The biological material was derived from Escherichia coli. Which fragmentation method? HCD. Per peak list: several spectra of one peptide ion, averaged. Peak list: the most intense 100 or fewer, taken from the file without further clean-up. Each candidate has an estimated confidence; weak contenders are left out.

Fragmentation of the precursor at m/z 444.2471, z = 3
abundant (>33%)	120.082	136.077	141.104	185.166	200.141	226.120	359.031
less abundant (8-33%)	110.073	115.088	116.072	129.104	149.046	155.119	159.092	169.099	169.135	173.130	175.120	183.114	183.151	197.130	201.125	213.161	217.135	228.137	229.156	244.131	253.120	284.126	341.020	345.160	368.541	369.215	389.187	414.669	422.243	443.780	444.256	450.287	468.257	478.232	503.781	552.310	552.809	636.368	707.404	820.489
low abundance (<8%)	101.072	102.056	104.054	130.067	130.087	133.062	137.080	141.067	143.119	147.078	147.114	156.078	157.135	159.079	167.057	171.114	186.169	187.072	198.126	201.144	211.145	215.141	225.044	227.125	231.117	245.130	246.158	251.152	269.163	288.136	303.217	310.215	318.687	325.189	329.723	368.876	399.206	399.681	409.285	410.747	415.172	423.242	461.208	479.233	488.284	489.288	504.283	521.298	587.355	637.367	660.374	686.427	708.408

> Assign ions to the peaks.
- 175.120: y1
- 303.217: y2
- 450.287: y3
- 636.368: y4
- 318.687: y4(2+)
- 707.404: y5
- 820.489: y6
- 410.747: y6(2+)
- 468.257: y7(2+)
- 503.781: y8(2+)
- 552.310: y9(2+)
- 368.541: y9(3+)
- 228.137: b2
- 325.189: b3
- 217.135: y3-17(2+)
- 200.141: a2
- 444.256: precursor(3+)
- 284.126: internal PAD
- 120.082: imm. F
- 159.092: imm. W
- 201.144: a2 isotope
- 368.876: y9(3+) isotope
- 369.215: y9(3+) 2nd isotope
- 504.283: y8(2+) isotope
- 552.809: y9(2+) isotope
- 637.367: y4 isotope
- 708.408: y5 isotope

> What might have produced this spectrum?
NLPADLAWFKR, 99%